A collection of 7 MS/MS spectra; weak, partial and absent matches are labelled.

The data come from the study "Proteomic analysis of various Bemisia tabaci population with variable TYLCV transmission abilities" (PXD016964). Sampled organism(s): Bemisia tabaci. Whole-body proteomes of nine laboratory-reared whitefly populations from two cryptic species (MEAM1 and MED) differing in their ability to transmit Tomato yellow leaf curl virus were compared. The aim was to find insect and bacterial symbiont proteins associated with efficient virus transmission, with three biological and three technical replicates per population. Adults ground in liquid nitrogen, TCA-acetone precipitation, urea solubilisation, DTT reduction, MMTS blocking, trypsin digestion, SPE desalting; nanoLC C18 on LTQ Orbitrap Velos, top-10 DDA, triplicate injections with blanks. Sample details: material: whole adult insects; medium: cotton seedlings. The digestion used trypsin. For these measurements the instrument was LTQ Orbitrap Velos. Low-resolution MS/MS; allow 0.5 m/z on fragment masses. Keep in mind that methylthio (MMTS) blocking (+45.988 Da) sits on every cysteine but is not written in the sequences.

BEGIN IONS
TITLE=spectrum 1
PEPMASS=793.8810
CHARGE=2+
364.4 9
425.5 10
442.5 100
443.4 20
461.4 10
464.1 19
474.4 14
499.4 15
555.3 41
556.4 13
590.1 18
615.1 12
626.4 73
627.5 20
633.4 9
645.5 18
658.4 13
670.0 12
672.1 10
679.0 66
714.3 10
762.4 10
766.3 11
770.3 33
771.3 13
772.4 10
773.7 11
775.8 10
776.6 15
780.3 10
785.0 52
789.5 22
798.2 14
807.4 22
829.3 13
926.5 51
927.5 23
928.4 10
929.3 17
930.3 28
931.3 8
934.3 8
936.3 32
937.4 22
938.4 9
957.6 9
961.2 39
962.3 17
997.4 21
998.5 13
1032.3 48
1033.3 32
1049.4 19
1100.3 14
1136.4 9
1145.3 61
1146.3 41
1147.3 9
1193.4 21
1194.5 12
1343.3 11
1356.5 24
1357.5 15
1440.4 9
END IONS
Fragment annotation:
y4	474.4
y6	658.4
y12^2	679.0
b7-H2O	762.4
b7	780.3
precursor-H2O^2	785.0
y7	807.4
b8	929.3
y8	936.3
y8+i	937.4
y9	1049.4
y10	1136.4
y11	1193.4
y11+i	1194.5
y12	1356.5
y12+i	1357.5
b13	1440.4
Potential peptides:
  TEYGSLECAIEVVK (prob. 0.90)
Bonds covered: 9 of 13

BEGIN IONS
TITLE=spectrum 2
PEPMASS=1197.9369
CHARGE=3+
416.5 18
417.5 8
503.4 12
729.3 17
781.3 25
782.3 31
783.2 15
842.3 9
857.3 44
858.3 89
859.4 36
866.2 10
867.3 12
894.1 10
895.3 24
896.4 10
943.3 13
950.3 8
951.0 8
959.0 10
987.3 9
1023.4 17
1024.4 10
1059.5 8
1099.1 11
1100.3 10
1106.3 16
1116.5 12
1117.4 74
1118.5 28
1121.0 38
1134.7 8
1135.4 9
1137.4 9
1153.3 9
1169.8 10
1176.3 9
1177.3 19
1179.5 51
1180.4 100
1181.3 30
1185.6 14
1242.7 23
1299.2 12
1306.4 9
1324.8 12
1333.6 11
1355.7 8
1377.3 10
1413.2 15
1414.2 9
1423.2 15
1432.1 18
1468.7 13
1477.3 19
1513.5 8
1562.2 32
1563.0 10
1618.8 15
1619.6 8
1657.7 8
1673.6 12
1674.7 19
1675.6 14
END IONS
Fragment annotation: none
Potential peptides: not identified

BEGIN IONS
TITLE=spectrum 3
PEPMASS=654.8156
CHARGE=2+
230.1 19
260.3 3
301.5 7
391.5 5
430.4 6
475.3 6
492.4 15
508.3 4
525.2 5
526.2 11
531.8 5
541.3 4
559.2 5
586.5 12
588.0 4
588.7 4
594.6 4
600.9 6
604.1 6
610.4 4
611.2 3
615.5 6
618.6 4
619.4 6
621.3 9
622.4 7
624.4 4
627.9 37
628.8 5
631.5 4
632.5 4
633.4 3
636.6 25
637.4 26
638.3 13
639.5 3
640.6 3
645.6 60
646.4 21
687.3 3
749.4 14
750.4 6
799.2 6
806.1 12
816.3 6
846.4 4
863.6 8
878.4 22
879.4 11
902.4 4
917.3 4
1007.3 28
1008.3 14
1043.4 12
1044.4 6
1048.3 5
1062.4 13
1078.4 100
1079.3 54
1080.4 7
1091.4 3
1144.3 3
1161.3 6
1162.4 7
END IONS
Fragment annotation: none
Potential peptides: no confident match

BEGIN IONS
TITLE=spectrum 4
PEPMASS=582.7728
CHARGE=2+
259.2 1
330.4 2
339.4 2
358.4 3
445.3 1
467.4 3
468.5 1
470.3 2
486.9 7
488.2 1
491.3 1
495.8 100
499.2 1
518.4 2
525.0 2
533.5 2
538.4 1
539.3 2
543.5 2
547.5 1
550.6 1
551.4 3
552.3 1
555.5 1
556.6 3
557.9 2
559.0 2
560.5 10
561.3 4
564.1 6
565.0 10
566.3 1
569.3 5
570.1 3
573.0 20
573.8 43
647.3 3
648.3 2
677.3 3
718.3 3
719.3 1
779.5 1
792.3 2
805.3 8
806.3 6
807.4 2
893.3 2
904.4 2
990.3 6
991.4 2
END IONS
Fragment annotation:
b5-H2O	470.3
y9^2	495.8
y10^2	539.3
b6-H2O	569.3
precursor-H2O^2	573.8
y6	677.3
y7	792.3
Potential peptides:
  SSPTDVSTENK (prob. 0.98)
Bonds covered: 4 of 10

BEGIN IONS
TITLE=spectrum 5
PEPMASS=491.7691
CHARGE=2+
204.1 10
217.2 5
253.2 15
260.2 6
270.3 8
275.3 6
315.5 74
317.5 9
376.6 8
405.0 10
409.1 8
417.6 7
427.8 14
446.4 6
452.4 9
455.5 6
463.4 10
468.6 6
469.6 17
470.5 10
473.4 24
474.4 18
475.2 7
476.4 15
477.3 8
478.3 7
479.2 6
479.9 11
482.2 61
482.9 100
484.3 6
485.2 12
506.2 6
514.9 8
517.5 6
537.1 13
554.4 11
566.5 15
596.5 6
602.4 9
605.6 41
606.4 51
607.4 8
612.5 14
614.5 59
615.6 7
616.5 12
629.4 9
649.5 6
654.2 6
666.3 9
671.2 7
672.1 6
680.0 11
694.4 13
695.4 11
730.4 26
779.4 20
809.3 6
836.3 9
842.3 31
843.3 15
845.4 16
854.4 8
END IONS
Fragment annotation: none
Potential peptides: not identified

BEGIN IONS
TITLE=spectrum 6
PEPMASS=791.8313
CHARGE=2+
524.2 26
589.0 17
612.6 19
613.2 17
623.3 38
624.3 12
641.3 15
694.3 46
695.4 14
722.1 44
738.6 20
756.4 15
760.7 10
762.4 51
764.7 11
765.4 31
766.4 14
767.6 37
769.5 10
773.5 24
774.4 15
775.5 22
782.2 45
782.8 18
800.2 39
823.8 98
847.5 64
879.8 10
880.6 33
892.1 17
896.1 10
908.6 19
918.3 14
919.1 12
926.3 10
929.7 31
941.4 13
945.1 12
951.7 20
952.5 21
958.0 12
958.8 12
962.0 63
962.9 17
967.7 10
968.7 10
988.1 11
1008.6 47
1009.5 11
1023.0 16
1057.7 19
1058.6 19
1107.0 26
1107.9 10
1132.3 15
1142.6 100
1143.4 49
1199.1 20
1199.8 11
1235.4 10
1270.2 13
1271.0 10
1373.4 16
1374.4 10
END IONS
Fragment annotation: none
Potential peptides: unidentified

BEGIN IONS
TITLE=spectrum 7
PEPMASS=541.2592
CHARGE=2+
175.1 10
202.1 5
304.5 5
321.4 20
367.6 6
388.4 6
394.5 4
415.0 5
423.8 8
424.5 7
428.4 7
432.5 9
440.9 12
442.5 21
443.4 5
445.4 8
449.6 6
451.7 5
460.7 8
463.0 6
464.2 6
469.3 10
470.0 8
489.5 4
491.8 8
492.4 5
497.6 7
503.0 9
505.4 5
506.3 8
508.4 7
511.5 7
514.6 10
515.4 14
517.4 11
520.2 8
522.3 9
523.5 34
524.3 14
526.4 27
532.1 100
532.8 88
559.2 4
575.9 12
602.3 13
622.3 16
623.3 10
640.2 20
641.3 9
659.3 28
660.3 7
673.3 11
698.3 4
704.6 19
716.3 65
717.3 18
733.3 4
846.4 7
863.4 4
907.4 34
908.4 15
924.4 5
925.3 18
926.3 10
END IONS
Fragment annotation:
y1	175.1
b3	202.1
y8^2	440.9
y9^2	469.3
y5-NH3	602.3
y6-NH3	659.3
y6-NH3+i	660.3
y7-NH3	716.3
y7-NH3+i	717.3
y8-NH3	863.4
b10	907.4
b10+i	908.4
Potential peptides:
  SGGFGGSSNRR (prob. 0.90)
Bonds covered: 3 of 10